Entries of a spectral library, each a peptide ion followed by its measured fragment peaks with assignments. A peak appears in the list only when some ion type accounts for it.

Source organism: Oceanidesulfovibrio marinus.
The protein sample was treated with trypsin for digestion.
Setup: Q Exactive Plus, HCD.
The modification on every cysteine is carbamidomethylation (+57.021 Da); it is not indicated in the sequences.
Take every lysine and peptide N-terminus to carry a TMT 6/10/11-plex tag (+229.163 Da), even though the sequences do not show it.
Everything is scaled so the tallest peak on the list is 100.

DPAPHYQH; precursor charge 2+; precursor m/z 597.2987
* 156.08 ... 100 y1
* 374.20 ... 77 b5++
* 345.20 ... 66 b1
* 513.29 ... 48 b3
* 110.07 ... 43 immonium H
* 267.11 ... 37 y2-NH3
* 747.40 ... 36 b5
* 519.76 ... 27 b7++
* 455.73 ... 26 b6++
* 719.40 ... 20 a5
* 447.20 ... 18 y3
* 882.47 ... 17 a6
* 266.12 ... 16 y2-H2O
* 284.13 ... 13 y2
* 910.47 ... 12 b6
* 681.31 ... 12 y5
* 1038.52 ... 12 b7
* 230.17 ... 11 whole tag
* 235.12 ... 11 internal-PH
* 610.34 ... 10 b4
* 136.08 ... 10 immonium Y
* 849.40 ... 9 y7
* 403.21 ... 8 internal-PAPH
* 207.12 ... 8 internal-PH-CO
* 694.33 ... 7 internal-PAPHYQ
* 485.29 ... 7 a3
* 526.24 ... 6 internal-PHYQ
* 442.25 ... 5 b2
ID confidence: very high, 99%

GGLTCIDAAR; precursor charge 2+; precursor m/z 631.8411
* 230.17 ... 100 whole tag
* 175.12 ... 80 y1
* 317.19 ... 64 y3
* 946.48 ... 26 b7
* 287.19 ... 19 b1
* 158.09 ... 12 y1-NH3
* 718.37 ... 12 b5
* 451.23 ... 11 y8-H2O++
* 540.34 ... 10 b4-H2O
* 558.34 ... 9 b4
* 229.13 ... 7 y2-NH3
ID confidence: very high, 99%

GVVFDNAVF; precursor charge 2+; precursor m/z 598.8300
* 485.33 ... 100 b3
* 861.47 ... 82 b6
* 747.42 ... 80 b5
* 120.08 ... 70 immonium F
* 932.50 ... 62 b7
* 632.40 ... 41 b4
* 230.08 ... 37 internal-DN
* 377.14 ... 24 internal-FDN
* 166.09 ... 22 y1
* 263.10 ... 22 internal-FD
* 386.26 ... 22 b2
* 265.15 ... 21 y2
* 230.17 ... 17 whole tag
* 904.51 ... 16 a7
* 171.11 ... 10 internal-AV
* 143.12 ... 8 internal-AV-CO
* 457.34 ... 4 a3
ID confidence: very high, 99%

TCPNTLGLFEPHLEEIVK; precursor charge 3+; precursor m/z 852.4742
* 597.36 ... 100 y8++
* 376.28 ... 99 y1
* 235.12 ... 69 internal-PH
* 1362.69 ... 64 b10
* 230.17 ... 61 whole tag
* 120.08 ... 59 immonium F
* 475.34 ... 53 y2
* 959.60 ... 47 y6
* 207.12 ... 37 internal-PH-CO
* 717.47 ... 35 y4
* 798.90 ... 34 b12++
* 1193.71 ... 34 y8
* 973.49 ... 31 b7
* 588.43 ... 29 y3
* 916.48 ... 29 b6
* 487.25 ... 27 internal-LFEP
* 1086.58 ... 25 b8
* 548.83 ... 22 y7++
* 491.25 ... 19 b2
* 1233.65 ... 18 b9
* 846.80 ... 17 prec-NH3+++
* 984.49 ... 16 b15++
* 110.07 ... 14 immonium H
* 855.45 ... 14 b13++
* 919.97 ... 14 b14++
* 803.39 ... 13 b5
* 606.29 ... 12 internal-PHLEE
* 348.20 ... 11 internal-PHL
* 331.22 ... 11 b1
ID confidence: very high, 99%

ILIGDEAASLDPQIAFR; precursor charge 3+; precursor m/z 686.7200
* 731.42 ... 100 y6
* 870.51 ... 41 b6
* 741.47 ... 33 b5
* 569.42 ... 27 b3
* 846.45 ... 23 y7
* 941.55 ... 19 b7
* 366.21 ... 19 y6++
* 102.06 ... 18 immonium E
* 456.34 ... 18 b2
* 175.12 ... 14 y1
* 1046.56 ... 13 y9
* 230.17 ... 12 whole tag
* 1081.61 ... 12 b9-H2O
* 393.22 ... 10 y3
* 626.44 ... 9 b4
* 302.10 ... 9 internal-GDE
* 343.25 ... 8 b1
* 120.08 ... 8 immonium F
* 1012.59 ... 7 b8
* 506.31 ... 7 y4
* 316.15 ... 7 internal-SLD
* 959.53 ... 7 y8
* 322.19 ... 7 y2
* 1117.60 ... 7 y10
* 339.20 ... 5 internal-PQI
ID confidence: very high, 99%